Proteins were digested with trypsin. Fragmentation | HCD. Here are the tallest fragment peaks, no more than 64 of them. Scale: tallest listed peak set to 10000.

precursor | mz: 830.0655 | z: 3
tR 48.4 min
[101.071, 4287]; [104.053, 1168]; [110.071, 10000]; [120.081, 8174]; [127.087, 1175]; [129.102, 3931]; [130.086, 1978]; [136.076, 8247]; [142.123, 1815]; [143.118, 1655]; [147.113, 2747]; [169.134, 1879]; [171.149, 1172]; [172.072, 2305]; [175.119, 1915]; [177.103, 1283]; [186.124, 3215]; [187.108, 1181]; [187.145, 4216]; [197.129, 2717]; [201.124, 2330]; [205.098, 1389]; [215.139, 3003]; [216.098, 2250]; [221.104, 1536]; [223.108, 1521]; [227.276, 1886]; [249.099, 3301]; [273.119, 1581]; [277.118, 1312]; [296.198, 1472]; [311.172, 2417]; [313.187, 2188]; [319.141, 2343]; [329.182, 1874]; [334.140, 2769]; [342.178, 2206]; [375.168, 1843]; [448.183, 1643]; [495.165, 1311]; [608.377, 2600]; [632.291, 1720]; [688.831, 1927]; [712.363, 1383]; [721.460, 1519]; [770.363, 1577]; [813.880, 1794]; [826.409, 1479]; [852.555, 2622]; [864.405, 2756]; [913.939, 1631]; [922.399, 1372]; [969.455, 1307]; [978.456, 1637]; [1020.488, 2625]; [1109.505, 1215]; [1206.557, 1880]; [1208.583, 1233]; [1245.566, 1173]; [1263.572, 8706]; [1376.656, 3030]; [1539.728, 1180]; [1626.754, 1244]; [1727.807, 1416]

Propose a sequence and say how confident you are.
{"LTNGFEVTSYIGGEGHNLQEHSV": "99%"}

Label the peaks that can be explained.
101.07 imm. Q, 110.07 imm. H, 120.08 imm. F, 136.08 imm. Y, 172.07 internal NG, 177.10 internal GF-CO, 187.11 y2-H2O, 187.15 a2, 197.13 b2-H2O, 201.12 internal VT, 205.10 internal GF, 215.14 b2, 216.10 internal TN, 273.12 internal TNG, 277.12 internal FE, 311.17 b3-H2O, 319.14 internal NGF, 329.18 b3, 334.14 internal GFE, 342.18 y3, 448.18 internal NGFE, 632.29 y12²⁺, 688.83 y13²⁺, 712.36 y6, 770.36 y14²⁺, 813.88 y15²⁺, 826.41 y7, 864.41 y16²⁺, 913.94 y17²⁺, 969.46 y18-H2O²⁺, 978.46 y18²⁺, 1020.49 y9, 1206.56 y11, 1208.58 b11-NH3, 1245.57 y12-H2O, 1263.57 y12, 1376.66 y13, 1539.73 y14, 1626.75 y15, 1727.81 y16

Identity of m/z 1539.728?
At m/z 1539.728: y14, corresponding to the last 14 residues (YIGGEGHNLQEHSV), charge 1+.

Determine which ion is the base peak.
m/z 110.071 represents imm. H, namely the immonium ion of histidine.

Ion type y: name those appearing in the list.
y3, y6, y7, y9, y11, y12, y13, y14, y15, y16, y17 and y18.